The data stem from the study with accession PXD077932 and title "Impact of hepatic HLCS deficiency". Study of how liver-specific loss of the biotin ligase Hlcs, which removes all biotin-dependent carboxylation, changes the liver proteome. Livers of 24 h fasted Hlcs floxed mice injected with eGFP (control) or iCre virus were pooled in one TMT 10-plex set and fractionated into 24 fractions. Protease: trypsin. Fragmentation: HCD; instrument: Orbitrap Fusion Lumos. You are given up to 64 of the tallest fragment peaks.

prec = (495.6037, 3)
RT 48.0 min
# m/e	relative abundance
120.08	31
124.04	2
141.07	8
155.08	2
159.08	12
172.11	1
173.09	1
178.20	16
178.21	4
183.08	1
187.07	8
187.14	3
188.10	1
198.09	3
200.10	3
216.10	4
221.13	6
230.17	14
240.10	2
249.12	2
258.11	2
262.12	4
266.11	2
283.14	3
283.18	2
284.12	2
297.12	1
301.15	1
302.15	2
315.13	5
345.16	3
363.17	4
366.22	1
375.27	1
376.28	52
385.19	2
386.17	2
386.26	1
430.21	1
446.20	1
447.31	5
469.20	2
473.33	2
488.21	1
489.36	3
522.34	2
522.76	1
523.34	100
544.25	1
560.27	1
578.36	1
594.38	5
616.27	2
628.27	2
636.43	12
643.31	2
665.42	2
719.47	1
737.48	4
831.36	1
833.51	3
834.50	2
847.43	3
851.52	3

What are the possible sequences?
GEQATFNTLFK(tmt)
Reliability: 0.99

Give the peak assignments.
376.28 → y1
523.34 → y2
636.43 → y3
737.48 → y4
851.52 → y5
187.07 → b2
315.13 → b3
386.17 → b4
719.47 → y4-18
833.51 → y5-18
834.50 → y5-17
297.12 → b3-18
469.20 → b5-18
616.27 → b6-18
831.36 → b8-18
159.08 → a2
155.08 → AT-18 internal
172.11 → QA-28 internal
173.09 → AT internal
188.10 → NT-28 internal
198.09 → NT-18 internal
200.10 → QA internal
216.10 → NT internal
221.13 → TF-28 internal
240.10 → EQ-18 internal
249.12 → TF internal
258.11 → EQ internal
262.12 → FN internal
283.14 → QAT-18 internal
301.15 → QAT internal
345.16 → TFN-18 internal
363.17 → TFN internal
120.08 → Imm-F
230.17 → intact tag

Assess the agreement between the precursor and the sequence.
The calculated value is m/z 495.6031, and the resulting error is +1.3 ppm.

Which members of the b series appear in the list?
b2, b3 and b4.